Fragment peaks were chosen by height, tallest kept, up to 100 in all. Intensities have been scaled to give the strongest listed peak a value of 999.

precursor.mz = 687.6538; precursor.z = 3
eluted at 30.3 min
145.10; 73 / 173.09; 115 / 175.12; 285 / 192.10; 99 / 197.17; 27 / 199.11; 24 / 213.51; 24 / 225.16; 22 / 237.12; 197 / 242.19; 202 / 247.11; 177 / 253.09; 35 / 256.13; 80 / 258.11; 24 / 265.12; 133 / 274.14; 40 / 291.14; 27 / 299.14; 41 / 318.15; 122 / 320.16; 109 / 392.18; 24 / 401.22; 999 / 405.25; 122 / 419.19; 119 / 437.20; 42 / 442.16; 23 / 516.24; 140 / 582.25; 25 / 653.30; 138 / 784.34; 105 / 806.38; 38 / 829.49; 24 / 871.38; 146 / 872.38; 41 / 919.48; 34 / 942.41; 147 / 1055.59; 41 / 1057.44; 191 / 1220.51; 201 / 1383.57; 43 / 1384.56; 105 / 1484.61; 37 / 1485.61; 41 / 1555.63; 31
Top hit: IKYTATYYDASMHDPER [almost certain]
Mods: none
Chemical formula: C91H133N23O30S
Matched intensity: 82%
Bonds covered: 14 of 16
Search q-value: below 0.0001
Order not shown by the fragments: I1-K2, P15-E16
Ion assignments:
145.10 → internal TA-CO
173.09 → internal TA
175.12 → y1
225.16 → b2-NH3
237.12 → internal YT-CO
242.19 → b2
247.11 → internal YT-H2O
253.09 → internal HD
256.13 → internal TAT-H2O
265.12 → internal YT
274.14 → internal TAT
318.15 → y5-H2O^2
401.22 → y3
405.25 → b3
437.20 → internal YTAT
516.24 → y4
653.30 → y5
784.34 → y6
871.38 → y7
942.41 → y8
1057.44 → y9
1220.51 → y10
1383.57 → y11
1484.61 → y12
1485.61 → y12+i
1555.63 → y13

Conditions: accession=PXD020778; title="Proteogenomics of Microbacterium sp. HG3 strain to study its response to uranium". Source organism: Microbacterium sp. Sample conditions: strain: HG3. Peptides were generated by digestion with trypsin. Instrument used: Q Exactive HF.